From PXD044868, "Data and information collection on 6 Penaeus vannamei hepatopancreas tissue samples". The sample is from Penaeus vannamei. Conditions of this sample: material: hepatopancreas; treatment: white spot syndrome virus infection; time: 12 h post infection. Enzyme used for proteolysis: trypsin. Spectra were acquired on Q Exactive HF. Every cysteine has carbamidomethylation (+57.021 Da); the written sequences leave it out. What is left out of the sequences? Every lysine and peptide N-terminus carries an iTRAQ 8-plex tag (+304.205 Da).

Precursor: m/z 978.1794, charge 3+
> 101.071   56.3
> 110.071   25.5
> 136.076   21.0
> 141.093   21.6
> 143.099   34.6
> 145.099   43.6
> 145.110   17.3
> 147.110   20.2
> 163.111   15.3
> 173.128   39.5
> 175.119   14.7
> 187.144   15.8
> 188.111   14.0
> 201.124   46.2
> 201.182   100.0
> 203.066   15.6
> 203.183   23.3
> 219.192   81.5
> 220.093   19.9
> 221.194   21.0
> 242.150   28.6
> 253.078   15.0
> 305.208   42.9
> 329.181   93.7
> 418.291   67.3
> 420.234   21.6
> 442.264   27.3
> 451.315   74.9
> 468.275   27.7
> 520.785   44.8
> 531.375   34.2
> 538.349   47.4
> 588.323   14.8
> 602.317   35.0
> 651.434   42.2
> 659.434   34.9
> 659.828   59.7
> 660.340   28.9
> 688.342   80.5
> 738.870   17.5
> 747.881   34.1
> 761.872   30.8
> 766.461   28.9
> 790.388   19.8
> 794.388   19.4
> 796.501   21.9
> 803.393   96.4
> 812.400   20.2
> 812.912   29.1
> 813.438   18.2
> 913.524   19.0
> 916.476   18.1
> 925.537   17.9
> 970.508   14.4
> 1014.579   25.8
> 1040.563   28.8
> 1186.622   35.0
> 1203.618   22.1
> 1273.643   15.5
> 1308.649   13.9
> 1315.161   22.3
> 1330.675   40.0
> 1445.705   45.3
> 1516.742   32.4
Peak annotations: 451.315 [y1 +K]; 1308.649 [y9]; 468.275 [b1 +Y]; 916.476 [b5]; 136.076 [imm. Y]
ID: YGYIDFEKPEDAENAMK (0.85) / other (0.15)
Modifications: only the fixed ones
Molecular formula: C111[13C]21H202N29[15N]3O40S
Calculated mass: 2931.5092 Da
Mass error: +2.4 ppm
Matched intensity: 7%
Source protein: Putative RNA-binding protein with serine-rich domain 1-B (C7M84_014328, A0A423U9N8)
Species: Penaeus vannamei
Stretches of unproven order: G2-D5, F6-K8, P9-M16